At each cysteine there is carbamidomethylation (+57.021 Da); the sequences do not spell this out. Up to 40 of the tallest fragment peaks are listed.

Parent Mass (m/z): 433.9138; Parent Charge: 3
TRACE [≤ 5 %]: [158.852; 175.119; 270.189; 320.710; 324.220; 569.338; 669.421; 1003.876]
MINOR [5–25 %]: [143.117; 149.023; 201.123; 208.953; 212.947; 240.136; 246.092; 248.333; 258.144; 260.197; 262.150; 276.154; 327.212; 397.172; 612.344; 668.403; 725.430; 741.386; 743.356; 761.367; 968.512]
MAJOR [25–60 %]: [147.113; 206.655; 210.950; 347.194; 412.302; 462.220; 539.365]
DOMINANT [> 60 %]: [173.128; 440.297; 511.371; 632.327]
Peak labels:
y1 147.113
y2 276.154
y3 347.194
y4 462.220
y6 632.327
y7 761.367
b2 270.189
b3 327.212
b4 440.297
b5 539.365
b6 668.403
b7 725.430
y2-H2O 258.144
y7-H2O 743.356
a4 412.302
a5 511.371
Peptide: LRGLVEGLDAEK
Confidence: 99%
Intensity explained: 64% | Stretches of unproven order: L1-R2

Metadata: This one is from Caenorhabditis elegans. Recorded for this sample: material: whole worm lysate, RNA bait pulldown; time: gravid adult; medium: NGM plates with E. coli HB101. Digest: trypsin. Spectrometer: Q Exactive. Fragment peaks have been charge-reduced to 1+ wherever their charge could be determined.